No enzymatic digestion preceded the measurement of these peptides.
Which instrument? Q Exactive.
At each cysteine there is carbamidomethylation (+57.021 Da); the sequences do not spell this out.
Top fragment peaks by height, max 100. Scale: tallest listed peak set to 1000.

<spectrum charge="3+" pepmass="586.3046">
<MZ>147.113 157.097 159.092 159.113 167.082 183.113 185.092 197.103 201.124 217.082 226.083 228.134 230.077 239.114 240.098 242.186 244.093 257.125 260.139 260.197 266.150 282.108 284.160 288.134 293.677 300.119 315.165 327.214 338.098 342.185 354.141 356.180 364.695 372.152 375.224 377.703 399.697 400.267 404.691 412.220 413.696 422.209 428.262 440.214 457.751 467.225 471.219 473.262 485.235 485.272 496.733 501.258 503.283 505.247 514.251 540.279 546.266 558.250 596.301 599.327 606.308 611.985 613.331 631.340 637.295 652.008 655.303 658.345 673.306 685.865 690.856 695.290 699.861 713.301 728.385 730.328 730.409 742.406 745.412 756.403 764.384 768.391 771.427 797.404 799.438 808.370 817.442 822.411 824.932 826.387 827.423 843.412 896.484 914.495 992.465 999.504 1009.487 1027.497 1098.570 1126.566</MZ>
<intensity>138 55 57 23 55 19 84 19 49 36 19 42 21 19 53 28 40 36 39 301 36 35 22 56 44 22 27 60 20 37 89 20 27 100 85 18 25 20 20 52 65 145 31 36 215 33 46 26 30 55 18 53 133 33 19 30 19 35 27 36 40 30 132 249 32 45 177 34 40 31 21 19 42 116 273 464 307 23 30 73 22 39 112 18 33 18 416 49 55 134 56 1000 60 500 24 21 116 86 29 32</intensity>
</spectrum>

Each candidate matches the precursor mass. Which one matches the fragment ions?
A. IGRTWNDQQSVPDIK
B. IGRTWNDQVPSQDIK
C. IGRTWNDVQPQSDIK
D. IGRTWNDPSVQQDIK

D
The matched b and y ions number 12 for A, 13 for B, 12 for C and 19 for D.

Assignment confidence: 0.99
Fragment assignments: 843.412 = b7, 914.495 = y8, 817.442 = y7, 730.409 = y6, 260.197 = y2, 728.385 = b6, 631.340 = y5, 457.751 = y8^2+, 655.303 = internal-PSVQQD, 422.209 = b7^2+, 147.113 = y1, 826.387 = b7-NH3, 503.283 = y4, 613.331 = y5-H2O, 1009.487 = b9-H2O, 372.152 = internal-QQD, 1027.497 = b9, 375.224 = y3, 185.092 = internal-PS, 413.696 = b7-NH3^2+, 327.214 = b3, 896.484 = y8-H2O, 159.092 = W immonium, 288.134 = internal-TW, 485.272 = y4-H2O, 157.097 = internal-PS-CO, 167.082 = internal-PS-H2O, 501.258 = internal-GRTW, 412.220 = internal-PSVQ, 822.411 = y14^2+, 471.219 = internal-VQQD, 228.134 = internal-VQ, 244.093 = internal-QD, 260.139 = internal-TW-CO, 266.150 = internal-PSV-H2O, 257.125 = internal-QQ, 282.108 = internal-DPS-H2O, 799.438 = y7-H2O, 505.247 = b9-H2O^2+, 1126.566 = b10, 428.262 = b4, 485.235 = internal-QQDI, 540.279 = internal-PSVQQ, 1098.570 = a10, 242.186 = y2-H2O, 315.165 = internal-SVQ, 364.695 = b6^2+, 300.119 = internal-DPS, 284.160 = internal-PSV, 230.077 = internal-ND, 999.504 = a9, 400.267 = a4, 356.180 = b6-NH3^2+, 514.251 = b9^2+